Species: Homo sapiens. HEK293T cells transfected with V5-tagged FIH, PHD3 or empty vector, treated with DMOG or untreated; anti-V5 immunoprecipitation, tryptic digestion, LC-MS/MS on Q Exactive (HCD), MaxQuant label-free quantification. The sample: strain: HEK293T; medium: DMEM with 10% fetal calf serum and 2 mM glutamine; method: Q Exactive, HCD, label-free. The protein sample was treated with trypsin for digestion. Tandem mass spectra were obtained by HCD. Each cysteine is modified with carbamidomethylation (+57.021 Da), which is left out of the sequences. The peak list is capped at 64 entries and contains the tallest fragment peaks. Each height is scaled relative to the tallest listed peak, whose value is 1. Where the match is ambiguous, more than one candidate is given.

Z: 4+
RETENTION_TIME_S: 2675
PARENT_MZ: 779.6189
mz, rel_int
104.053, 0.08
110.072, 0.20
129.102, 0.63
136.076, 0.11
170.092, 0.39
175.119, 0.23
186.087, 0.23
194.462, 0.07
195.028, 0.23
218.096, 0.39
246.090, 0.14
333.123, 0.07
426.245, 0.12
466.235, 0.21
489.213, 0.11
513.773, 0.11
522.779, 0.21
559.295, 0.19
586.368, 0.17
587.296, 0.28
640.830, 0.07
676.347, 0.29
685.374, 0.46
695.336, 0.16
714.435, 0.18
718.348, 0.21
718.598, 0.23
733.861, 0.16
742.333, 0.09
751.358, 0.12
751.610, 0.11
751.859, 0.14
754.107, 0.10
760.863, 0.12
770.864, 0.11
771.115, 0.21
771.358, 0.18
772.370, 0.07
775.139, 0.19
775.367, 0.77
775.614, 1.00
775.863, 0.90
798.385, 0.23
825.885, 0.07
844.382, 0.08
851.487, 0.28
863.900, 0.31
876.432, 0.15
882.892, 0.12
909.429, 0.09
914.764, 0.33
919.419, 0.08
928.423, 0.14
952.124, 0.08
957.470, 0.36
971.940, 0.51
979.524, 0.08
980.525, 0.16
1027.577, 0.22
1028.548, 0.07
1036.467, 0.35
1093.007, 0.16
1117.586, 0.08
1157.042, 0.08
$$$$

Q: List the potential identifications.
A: NMKDAKDKLESEMEDAYHEHQANLLR - 0.99

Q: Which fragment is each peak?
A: 775.614 -> precursor-NH3++++ 13C; 775.863 -> precursor-NH3++++ 13C2; 775.367 -> precursor-NH3++++; 971.940 -> y16++; 218.096 -> a2; 957.470 -> y24+++; 1036.467 -> y17++; 914.764 -> y23+++; 863.900 -> y14++; 676.347 -> y11++; 587.296 -> b10++; 851.487 -> y7; 175.119 -> y1; 798.385 -> y13++; 718.598 -> y24++++ 13C; 186.087 -> internal AN; 522.779 -> b9++; 718.348 -> y24++++; 466.235 -> b8++; 110.072 -> imm H; 559.295 -> y9++; 714.435 -> y6; 586.368 -> y5; 980.525 -> y8; 1093.007 -> y18++; 695.336 -> b12++; 733.861 -> y12++; 876.432 -> y22+++; 928.423 -> y15++; 246.090 -> b2; 751.859 -> b13-H2O++; 426.245 -> y7++; 882.892 -> b15++; 760.863 -> b13++; 513.773 -> b9-H2O++; 136.076 -> imm Y; 489.213 -> b4; 104.053 -> imm M; 1117.586 -> y9; 1157.042 -> y19++; 919.419 -> y15-H2O++; 640.830 -> y10++